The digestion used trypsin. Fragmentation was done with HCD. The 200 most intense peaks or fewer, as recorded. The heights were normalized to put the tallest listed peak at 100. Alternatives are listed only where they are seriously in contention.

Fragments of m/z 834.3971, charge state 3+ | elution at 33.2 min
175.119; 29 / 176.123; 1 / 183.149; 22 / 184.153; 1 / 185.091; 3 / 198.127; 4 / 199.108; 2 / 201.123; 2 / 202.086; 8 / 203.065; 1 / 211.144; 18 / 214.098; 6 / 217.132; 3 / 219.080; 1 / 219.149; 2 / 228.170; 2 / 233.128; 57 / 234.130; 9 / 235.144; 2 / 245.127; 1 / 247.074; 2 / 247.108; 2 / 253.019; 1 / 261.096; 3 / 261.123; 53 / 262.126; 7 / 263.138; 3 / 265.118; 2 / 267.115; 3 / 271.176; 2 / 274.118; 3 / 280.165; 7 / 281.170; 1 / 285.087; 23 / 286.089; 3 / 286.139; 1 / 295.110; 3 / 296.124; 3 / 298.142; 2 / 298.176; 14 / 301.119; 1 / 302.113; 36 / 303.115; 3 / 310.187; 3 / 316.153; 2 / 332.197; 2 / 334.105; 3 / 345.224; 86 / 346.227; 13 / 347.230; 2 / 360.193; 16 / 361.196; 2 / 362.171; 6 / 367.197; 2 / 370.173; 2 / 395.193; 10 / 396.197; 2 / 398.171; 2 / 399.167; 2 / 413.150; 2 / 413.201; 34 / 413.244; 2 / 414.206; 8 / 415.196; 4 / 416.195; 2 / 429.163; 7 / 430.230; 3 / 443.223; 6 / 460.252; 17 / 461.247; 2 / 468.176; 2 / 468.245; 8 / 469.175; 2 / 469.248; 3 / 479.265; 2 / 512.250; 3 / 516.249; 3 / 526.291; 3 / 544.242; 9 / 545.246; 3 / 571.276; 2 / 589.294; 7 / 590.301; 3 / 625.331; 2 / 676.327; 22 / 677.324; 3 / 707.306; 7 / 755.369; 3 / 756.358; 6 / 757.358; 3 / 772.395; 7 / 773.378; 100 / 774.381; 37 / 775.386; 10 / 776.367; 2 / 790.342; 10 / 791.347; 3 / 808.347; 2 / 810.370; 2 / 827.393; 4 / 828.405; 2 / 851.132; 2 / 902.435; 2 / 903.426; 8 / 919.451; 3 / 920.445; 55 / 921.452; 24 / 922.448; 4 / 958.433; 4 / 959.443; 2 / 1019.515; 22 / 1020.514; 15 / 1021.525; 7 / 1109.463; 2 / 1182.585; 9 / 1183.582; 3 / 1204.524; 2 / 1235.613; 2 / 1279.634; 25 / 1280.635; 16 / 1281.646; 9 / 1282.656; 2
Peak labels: 175.119 (y1); 176.123 (y1 M+1); 183.149 (internal LP-CO); 184.153 (internal LP-CO M+1); 185.091 (internal PS); 199.108 (internal TP); 201.123 (internal LS); 203.065 (internal SD); 211.144 (internal LP); 217.132 (internal FP-CO); 219.080 (internal DM-CO); 233.128 (internal PY-CO); 234.130 (internal PY-CO M+1); 235.144 (internal YV-CO); 245.127 (internal FP); 247.074 (internal DM); 247.108 (internal YT-H2O); 261.123 (internal PY); 262.126 (internal PY M+1); 263.138 (internal YV); 265.118 (internal YT); 267.115 (internal MY-CO); 271.176 (y2-NH3); 274.118 (a2); 280.165 (internal PLS-H2O); 281.170 (internal PLS-H2O M+1); 286.139 (internal N(deam)GL); 295.110 (internal MY); 298.176 (internal PLS); 302.113 (b2); 303.115 (b2 M+1); 334.105 (internal SDM); 345.224 (y3); 346.227 (y3 M+1); 347.230 (y3 M+2); 360.193 (internal PYV); 361.196 (internal PYV M+1); 362.171 (internal YTP); 413.201 (internal PLSD); 414.206 (internal PLSD M+1); 415.196 (b3); 429.163 (internal PSEN(deam)); 443.223 (y4-NH3); 460.252 (y4); 512.250 (b4); 544.242 (internal PLSDM); 545.246 (internal PLSDM M+1); 589.294 (y5); 590.301 (y5 M+1); 625.331 (b5); 676.327 (y6); 707.306 (internal PLSDMY); 755.369 (y7-H2O); 756.358 (y7-NH3); 757.358 (y7-NH3 M+1); 773.378 (y7); 774.381 (y7 M+1); 775.386 (y7 M+2); 827.393 (b7); 902.435 (y8-H2O); 903.426 (y8-NH3); 920.445 (y8); 921.452 (y8 M+1); 922.448 (y8 M+2); 958.433 (b8); 959.443 (b8 M+1); 1019.515 (y9); 1020.514 (y9 M+1); 1021.525 (y9 M+2); 1182.585 (y10); 1183.582 (y10 M+1); 1204.524 (b10-H2O); 1279.634 (y11); 1280.635 (y11 M+1); 1281.646 (y11 M+2); 1282.656 (y11 M+3)
Candidate: WDLPLSDMYTPYVFPSEN(deam)GLR - 0.99
Modifications: deamidation on N18
Chemical formula: C116H165N25O35S
Calculated mass: 2500.1621 Da
Matched intensity: 85%
Bond coverage: 16 of 20
Residues whose order the peaks leave open: W1-D2, S6-D7, Y9-T10, G19-L20